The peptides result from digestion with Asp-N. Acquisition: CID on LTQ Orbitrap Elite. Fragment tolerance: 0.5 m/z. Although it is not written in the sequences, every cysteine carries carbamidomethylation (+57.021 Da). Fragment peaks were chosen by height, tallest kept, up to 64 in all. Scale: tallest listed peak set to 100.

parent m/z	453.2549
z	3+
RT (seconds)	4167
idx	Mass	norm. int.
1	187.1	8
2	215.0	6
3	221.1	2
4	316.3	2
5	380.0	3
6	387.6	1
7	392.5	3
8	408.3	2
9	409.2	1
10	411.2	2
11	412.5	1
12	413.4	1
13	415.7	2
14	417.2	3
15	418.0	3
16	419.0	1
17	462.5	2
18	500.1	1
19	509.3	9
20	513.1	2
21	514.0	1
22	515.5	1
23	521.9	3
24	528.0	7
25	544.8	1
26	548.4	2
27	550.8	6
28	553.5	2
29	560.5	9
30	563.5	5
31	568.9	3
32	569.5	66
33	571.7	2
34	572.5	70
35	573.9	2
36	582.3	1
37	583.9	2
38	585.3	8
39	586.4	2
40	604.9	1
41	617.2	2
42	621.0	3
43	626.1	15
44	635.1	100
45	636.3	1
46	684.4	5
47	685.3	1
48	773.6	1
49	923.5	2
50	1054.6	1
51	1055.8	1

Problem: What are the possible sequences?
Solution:
- DVTLRPKVVEMA 0.99

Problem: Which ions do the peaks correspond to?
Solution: 635.1 = b11^2+, 572.5 = y10^2+, 569.5 = b10^2+, 626.1 = b11-H2O^2+, 560.5 = b10-H2O^2+, 585.3 = b5, 187.1 = a2, 215.0 = b2, 563.5 = y10-H2O^2+, 380.0 = b10^3+, 521.9 = y9^2+, 221.1 = y2, 586.4 = b5 M+1